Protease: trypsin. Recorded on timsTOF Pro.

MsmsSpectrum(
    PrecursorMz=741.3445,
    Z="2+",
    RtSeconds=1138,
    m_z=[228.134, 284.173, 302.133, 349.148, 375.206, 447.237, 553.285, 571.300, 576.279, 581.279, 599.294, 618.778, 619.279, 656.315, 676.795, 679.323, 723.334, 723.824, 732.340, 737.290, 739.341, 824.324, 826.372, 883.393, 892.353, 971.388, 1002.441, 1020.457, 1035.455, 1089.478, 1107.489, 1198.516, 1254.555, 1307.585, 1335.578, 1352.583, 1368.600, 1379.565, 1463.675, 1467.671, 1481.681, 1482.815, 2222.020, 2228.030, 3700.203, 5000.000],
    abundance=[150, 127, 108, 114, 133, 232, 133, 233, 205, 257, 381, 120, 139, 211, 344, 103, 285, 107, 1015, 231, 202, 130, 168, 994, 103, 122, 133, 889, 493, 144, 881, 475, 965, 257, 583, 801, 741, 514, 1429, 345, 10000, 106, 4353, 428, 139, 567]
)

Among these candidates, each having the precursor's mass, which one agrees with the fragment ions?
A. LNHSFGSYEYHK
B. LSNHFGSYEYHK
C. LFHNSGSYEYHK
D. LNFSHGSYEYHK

D, i.e. LNFSHGSYEYHK.

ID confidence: high
Peak identities: b2 at 228.134, y2 at 284.173, b3 at 375.206, y3 at 447.237, a5 at 571.300, y4 at 576.279, b5-H2O at 581.279, b5 at 599.294, y10-H2O^2 at 618.778, y10-H2O^2 M+1 at 619.279, b6 at 656.315, precursor-H2O^2 at 732.340, y5 at 739.341, y6 at 826.372, y7 at 883.393, y8-H2O at 1002.441, y8 at 1020.457, b9 at 1035.455, y9-H2O at 1089.478, y9 at 1107.489, b10 at 1198.516, y10 at 1254.555, a11 at 1307.585, b11 at 1335.578, y11 at 1368.600, precursor at 1481.681